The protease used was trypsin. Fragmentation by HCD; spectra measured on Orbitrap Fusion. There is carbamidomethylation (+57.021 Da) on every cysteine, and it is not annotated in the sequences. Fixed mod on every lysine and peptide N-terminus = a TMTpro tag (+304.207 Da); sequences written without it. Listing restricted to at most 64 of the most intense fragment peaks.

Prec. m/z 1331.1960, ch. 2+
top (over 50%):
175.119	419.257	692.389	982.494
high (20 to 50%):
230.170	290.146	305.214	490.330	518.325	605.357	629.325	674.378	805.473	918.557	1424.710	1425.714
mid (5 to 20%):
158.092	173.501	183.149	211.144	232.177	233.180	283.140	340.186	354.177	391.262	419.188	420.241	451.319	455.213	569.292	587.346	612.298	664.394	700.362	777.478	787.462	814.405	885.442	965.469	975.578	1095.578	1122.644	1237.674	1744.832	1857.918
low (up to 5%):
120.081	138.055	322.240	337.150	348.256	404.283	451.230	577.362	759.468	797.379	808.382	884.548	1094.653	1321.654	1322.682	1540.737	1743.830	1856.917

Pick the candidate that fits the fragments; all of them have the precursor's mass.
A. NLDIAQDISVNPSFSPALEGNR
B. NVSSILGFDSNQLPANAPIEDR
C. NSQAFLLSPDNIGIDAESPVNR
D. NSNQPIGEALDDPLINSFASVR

B fits best. Matched b and y ion counts: 2 for A, 21 for B, 2 for C and 2 for D.

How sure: 99%
Peak assignments: 419.257 b1 | 982.494 y9 | 692.389 b4 | 175.119 y1 | 518.325 b2 | 629.325 y5 | 805.473 b5 | 605.357 b3 | 290.146 y2 | 918.557 b6 | 674.378 b4-H2O | 490.330 a2 | 1425.714 y13 13C | 305.214 tag ion | 1424.710 y13 | 777.478 a5 | 700.362 y6 | 787.462 b5-H2O | 354.177 int. PANA | 391.262 a1 | 612.298 y5-NH3 | 664.394 a4 | 975.578 b7 | 1095.578 y10 | 814.405 y7 | 183.149 int. LP-CO | 885.442 y8 | 340.186 int. PIE | 283.140 int. PAN | 455.213 int. PIED | 965.469 y9-NH3 | 1237.674 b9 | 1122.644 b8 | 587.346 b3-H2O | 158.092 y1-NH3 | 211.144 int. LP | 1857.918 y17 13C | 419.188 y3 | 797.379 y7-NH3 | 1094.653 a8 | 1856.917 y17 | 120.081 immonium F | 1322.682 parent-NH3²⁺ | 451.230 int. PANAP | 1743.830 y16 | 577.362 a3